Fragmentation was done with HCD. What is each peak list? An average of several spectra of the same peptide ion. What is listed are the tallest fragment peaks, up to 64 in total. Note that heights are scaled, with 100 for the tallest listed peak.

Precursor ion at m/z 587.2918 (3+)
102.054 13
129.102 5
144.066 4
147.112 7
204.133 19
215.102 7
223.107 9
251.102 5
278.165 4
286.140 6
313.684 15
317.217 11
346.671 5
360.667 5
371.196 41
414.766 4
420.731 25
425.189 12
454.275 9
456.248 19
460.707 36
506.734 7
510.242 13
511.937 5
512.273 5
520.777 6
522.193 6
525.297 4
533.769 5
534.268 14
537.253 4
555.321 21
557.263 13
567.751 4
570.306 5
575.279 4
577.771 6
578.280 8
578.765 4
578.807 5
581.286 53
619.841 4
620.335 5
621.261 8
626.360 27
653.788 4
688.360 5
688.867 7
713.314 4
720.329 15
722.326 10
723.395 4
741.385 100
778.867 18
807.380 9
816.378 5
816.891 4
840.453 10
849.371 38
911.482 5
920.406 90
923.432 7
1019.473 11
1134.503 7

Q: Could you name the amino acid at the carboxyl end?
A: Residue: lysine (K).

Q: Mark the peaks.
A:
- imm. E, 102.054
- y1-H2O+, 129.102
- y1+, 147.112
- y2+, 204.133
- VD internal, 215.102
- y5++, 278.165
- AVD internal, 286.140
- y6++, 313.684
- y3+, 317.217
- b7++, 360.667
- y7++, 371.196
- y8++, 420.731
- b8++, 425.189
- y4+, 454.275
- y9++, 456.248
- b9++, 460.707
- b10++, 510.242
- y15+++, 511.937
- y15+++ isotope, 512.273
- b5+, 522.193
- y5+, 555.321
- b11++, 567.751
- y11++, 570.306
- p-H2O+++, 581.286
- y12++, 619.841
- y12++ isotope, 620.335
- b6+, 621.261
- y6+, 626.360
- y13++, 688.360
- y13++ isotope, 688.867
- b14-H2O++, 713.314
- b7+, 720.329
- b14++, 722.326
- y7+, 741.385
- b15++, 778.867
- b16++, 807.380
- y8+, 840.453
- b8+, 849.371
- y9+, 911.482
- b9+, 920.406
- b10+, 1019.473
- b11+, 1134.503

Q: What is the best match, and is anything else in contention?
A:
1) Q(-17.03)DGTHVVEAVDATHIGK [99%]